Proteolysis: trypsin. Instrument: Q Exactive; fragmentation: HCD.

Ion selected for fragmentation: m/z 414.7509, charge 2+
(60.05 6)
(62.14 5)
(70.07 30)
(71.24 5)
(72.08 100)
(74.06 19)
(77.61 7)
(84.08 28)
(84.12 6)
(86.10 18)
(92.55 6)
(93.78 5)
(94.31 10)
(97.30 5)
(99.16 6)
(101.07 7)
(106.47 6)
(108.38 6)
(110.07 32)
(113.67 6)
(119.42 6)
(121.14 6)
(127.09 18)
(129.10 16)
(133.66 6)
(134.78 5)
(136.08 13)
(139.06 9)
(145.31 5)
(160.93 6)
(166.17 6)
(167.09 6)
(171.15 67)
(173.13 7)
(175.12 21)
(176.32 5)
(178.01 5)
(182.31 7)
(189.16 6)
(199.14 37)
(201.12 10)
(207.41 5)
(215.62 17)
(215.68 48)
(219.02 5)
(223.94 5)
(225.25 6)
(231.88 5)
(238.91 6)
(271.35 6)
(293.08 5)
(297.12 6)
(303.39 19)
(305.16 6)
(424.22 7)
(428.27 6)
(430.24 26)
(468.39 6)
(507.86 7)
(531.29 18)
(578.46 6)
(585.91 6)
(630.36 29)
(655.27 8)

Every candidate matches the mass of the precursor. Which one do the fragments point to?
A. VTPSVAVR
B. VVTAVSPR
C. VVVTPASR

Candidate C.

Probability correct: 0.90
Fragment annotation:
mz,ion
60.05,immonium S
70.07,immonium P
72.08,immonium V
74.06,immonium T
171.15,a2
173.13,int. VT-CO
175.12,y1
199.14,b2
201.12,int. VT
215.62,y4^2
430.24,y4
531.29,y5
630.36,y6